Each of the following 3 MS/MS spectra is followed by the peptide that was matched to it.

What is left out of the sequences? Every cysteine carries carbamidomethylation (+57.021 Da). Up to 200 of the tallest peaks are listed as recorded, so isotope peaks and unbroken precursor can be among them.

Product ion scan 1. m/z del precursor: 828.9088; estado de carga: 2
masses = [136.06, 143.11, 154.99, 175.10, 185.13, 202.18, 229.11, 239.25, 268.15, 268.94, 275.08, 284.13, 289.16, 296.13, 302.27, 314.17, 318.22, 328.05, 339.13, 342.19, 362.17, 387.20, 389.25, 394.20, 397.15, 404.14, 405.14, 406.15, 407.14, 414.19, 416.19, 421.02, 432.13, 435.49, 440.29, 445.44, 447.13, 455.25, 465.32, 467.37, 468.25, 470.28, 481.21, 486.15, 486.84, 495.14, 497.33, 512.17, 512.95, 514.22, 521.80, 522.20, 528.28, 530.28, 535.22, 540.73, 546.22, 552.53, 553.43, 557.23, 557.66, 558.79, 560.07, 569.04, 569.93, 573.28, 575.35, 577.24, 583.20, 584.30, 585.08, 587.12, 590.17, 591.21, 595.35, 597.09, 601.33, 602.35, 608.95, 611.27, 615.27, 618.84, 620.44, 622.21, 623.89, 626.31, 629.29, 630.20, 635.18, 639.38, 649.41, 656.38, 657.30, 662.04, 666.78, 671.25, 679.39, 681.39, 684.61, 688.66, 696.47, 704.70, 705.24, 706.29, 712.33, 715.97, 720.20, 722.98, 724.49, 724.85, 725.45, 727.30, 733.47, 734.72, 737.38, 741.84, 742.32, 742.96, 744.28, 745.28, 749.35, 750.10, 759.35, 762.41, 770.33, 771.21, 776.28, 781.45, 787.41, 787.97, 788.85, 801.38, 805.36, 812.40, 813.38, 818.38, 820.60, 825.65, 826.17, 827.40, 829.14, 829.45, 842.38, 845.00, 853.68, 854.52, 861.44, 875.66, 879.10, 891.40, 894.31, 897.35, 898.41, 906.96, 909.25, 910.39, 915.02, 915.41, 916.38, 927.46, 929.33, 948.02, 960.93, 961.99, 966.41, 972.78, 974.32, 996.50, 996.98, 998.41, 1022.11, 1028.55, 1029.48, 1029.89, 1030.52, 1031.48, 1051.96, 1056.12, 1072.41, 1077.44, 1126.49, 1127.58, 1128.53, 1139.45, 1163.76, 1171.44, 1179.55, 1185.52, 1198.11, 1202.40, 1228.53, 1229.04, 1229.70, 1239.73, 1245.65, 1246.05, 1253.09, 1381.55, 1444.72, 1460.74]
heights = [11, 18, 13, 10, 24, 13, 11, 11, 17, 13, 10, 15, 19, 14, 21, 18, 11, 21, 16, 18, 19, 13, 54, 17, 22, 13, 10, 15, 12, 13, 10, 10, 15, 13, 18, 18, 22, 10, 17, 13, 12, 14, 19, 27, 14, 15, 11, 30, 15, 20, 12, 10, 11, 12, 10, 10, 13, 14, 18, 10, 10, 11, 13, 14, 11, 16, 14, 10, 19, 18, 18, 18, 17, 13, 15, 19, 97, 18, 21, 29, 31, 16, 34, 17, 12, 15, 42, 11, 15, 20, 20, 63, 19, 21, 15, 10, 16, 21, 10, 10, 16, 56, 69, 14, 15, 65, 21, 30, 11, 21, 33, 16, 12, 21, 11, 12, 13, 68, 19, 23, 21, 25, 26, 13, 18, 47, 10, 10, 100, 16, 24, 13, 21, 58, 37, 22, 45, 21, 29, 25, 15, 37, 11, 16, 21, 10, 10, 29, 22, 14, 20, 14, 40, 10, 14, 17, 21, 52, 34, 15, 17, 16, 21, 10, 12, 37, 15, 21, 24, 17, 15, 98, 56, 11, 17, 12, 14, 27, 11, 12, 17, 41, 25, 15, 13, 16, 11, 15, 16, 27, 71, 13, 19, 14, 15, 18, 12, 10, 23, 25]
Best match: DPN[+0.9840]TTVIQGEPDITR
P(correct): 0.98
Ion assignments: [(175.10, "y1"), (389.25, "y3"), (601.33, "y5"), (787.41, "y7"), (915.41, "y8"), (1028.55, "y9"), (1127.58, "y10"), (1228.53, "y11"), (1444.72, "y13"), (722.98, "y13(2+)"), (328.05, "b3"), (530.28, "b5"), (629.29, "b6"), (742.32, "b7"), (927.46, "b9"), (1381.55, "b13"), (712.33, "y6-H2O"), (512.17, "b5-H2O"), (611.27, "b6-H2O"), (910.39, "b9-NH3"), (185.13, "a2"), (602.35, "y5 13C"), (630.20, "b6 13C"), (916.38, "y8 13C"), (1029.48, "y9 13C"), (1128.53, "y10 13C")]

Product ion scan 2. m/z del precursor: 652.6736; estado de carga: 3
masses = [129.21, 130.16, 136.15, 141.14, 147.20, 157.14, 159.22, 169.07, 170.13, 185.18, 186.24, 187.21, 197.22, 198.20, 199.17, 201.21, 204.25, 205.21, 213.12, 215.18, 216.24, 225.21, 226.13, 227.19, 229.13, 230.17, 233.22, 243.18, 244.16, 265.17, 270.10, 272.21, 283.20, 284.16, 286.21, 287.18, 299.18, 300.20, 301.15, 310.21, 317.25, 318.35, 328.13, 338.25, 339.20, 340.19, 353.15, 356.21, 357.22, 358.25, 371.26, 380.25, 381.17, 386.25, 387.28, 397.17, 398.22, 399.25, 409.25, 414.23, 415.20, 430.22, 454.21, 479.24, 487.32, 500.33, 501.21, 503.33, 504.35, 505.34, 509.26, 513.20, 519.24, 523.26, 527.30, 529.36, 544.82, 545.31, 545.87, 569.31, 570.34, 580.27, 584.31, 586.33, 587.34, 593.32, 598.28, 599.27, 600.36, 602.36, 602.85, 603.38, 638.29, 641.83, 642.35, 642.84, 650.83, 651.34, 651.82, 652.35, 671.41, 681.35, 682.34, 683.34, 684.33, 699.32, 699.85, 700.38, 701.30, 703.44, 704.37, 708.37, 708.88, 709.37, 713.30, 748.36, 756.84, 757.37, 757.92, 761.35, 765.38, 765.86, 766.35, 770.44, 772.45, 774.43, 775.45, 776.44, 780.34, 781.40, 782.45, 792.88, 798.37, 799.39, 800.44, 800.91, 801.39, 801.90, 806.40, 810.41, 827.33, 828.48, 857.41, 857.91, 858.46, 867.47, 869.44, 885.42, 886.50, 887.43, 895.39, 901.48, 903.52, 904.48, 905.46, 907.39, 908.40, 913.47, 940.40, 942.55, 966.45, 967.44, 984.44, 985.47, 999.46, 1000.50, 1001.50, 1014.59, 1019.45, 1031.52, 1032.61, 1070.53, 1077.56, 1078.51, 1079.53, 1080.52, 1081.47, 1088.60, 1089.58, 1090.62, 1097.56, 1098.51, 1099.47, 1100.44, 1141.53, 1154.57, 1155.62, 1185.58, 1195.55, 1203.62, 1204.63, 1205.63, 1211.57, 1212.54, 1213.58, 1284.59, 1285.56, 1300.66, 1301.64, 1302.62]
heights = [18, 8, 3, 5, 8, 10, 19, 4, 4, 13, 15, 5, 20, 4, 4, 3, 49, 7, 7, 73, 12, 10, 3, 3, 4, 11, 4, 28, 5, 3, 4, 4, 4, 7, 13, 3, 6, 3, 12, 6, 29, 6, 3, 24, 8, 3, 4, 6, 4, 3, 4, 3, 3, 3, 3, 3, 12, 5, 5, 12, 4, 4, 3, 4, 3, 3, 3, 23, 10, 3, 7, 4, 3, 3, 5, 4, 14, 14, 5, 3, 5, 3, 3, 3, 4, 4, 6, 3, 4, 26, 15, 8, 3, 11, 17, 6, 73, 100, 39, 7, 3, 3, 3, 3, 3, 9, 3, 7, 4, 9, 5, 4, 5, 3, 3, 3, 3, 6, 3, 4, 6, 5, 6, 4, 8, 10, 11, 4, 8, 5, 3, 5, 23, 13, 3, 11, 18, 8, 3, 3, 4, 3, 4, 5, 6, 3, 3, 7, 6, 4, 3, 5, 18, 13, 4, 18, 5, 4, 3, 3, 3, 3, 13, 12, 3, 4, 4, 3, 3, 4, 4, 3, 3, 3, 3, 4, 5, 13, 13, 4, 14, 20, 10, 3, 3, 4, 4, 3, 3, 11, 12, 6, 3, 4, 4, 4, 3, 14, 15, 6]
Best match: ELLANDPN[+0.9840]GKEATVWIGK
P(correct): 0.95
Ion assignments: [(147.20, "y1"), (204.25, "y2"), (317.25, "y3"), (503.33, "y4"), (602.36, "y5"), (703.44, "y6"), (774.43, "y7"), (903.52, "y8"), (1031.52, "y9"), (1088.60, "y10"), (544.82, "y10(2+)"), (1203.62, "y11"), (1300.66, "y12"), (765.38, "y14(2+)"), (801.39, "y15(2+)"), (243.18, "b2"), (356.21, "b3"), (338.25, "b3-H2O"), (215.18, "a2"), (504.35, "y4 13C"), (704.37, "y6 13C"), (904.48, "y8 13C")]

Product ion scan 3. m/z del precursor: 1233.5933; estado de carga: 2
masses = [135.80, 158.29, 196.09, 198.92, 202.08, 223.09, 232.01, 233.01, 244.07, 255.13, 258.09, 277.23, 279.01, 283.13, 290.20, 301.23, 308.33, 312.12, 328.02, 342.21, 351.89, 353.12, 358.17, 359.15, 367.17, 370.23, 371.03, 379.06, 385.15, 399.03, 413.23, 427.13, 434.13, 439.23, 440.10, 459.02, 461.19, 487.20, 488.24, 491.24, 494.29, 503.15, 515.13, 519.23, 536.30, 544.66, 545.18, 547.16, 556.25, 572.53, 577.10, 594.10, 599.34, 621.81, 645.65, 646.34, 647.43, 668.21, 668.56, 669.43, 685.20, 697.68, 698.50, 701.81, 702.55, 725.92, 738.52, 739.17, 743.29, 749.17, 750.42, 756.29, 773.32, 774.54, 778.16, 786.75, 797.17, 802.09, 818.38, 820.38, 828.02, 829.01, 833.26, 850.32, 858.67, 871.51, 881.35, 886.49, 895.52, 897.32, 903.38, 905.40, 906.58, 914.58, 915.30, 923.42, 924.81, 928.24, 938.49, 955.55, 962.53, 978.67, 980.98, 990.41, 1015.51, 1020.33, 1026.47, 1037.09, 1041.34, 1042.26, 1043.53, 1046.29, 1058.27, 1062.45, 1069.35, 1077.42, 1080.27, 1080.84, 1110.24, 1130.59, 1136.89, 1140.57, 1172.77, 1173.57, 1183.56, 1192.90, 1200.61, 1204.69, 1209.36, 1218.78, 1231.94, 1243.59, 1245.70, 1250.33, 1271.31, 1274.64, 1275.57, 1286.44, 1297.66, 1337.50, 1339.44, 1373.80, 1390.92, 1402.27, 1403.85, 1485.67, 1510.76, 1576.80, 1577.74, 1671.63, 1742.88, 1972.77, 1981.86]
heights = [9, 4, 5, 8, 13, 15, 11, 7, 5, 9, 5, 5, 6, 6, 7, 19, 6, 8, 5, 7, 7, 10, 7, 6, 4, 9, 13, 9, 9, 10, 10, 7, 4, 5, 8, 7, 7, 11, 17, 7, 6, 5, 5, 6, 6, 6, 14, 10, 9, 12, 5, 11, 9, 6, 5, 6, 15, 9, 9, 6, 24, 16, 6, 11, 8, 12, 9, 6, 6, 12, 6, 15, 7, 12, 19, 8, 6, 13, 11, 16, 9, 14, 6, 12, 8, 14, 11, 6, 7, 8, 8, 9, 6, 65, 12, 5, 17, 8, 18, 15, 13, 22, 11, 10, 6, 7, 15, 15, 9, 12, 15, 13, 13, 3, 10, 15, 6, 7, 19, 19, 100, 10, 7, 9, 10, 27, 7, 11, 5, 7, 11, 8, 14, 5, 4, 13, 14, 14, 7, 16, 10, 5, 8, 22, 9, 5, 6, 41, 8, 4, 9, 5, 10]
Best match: NSVSVSSNN[+0.9840]GFVTEEGTSNPLLGR
P(correct): 0.85
Ion assignments: [(232.01, "y2"), (756.29, "y7"), (914.58, "y9"), (1043.53, "y10"), (1172.77, "y11"), (1576.80, "y15"), (990.41, "y19(2+)"), (202.08, "b2"), (301.23, "b3"), (487.20, "b5"), (738.52, "y7-H2O"), (1026.47, "y10-NH3"), (283.13, "b3-H2O"), (370.23, "b4-H2O"), (371.03, "b4-NH3"), (556.25, "b6-H2O"), (1077.42, "b11-NH3"), (1577.74, "y15 13C")]

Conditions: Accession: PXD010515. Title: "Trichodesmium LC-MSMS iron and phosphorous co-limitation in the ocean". The sample was prepared from Trichodesmium erythraeum IMS101. Conditions of this sample: strain: IMS101. Protease used: trypsin. Mass spectrometer: Orbitrap Fusion. Fragment tolerance: 0.5 m/z.